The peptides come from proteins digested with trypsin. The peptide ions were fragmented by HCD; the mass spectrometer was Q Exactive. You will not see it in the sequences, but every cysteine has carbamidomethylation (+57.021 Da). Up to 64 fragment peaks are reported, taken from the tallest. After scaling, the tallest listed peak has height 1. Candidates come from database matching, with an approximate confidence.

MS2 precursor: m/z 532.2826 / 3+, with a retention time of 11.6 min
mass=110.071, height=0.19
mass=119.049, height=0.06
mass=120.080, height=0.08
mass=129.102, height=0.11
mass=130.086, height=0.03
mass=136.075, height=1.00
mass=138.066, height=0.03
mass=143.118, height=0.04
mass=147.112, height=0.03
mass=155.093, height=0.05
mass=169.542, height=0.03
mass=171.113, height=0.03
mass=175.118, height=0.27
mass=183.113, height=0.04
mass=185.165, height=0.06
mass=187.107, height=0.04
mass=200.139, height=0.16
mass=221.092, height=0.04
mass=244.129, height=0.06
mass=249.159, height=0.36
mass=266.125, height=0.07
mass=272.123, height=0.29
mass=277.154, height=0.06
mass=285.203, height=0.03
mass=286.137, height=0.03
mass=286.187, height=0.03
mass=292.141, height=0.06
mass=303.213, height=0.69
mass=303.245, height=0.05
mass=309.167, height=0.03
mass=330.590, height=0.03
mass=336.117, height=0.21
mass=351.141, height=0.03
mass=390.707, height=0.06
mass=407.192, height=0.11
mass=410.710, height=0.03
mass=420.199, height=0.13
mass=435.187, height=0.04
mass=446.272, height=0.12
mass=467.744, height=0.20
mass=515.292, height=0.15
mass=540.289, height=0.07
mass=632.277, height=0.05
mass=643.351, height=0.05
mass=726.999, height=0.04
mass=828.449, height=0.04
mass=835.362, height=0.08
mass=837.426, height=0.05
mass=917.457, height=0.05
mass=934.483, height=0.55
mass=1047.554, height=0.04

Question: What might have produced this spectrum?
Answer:
* IYGDVIPGHQPDKR [very high]

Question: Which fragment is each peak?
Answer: 110.071 = imm H, 136.075 = imm Y, 175.118 = y1, 221.092 = internal YG, 244.129 = internal DK, 249.159 = a2, 266.125 = internal HQ, 272.123 = internal GDV, 277.154 = b2, 285.203 = y2-18, 286.187 = y2-17, 292.141 = internal PGH, 303.213 = y2, 336.117 = internal YGD, 390.707 = y6^2+, 410.710 = y7-17^2+, 420.199 = internal PGHQ, 435.187 = internal YGDV, 467.744 = y8^2+, 515.292 = y4, 632.277 = internal PGHQPD, 643.351 = y5, 837.426 = y7, 917.457 = y8-17, 934.483 = y8

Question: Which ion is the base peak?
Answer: What appears at m/z 136.075 is imm Y, namely the immonium ion of tyrosine.

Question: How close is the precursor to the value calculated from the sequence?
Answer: The deviation from the calculated m/z of 532.2827 is -0.2 ppm.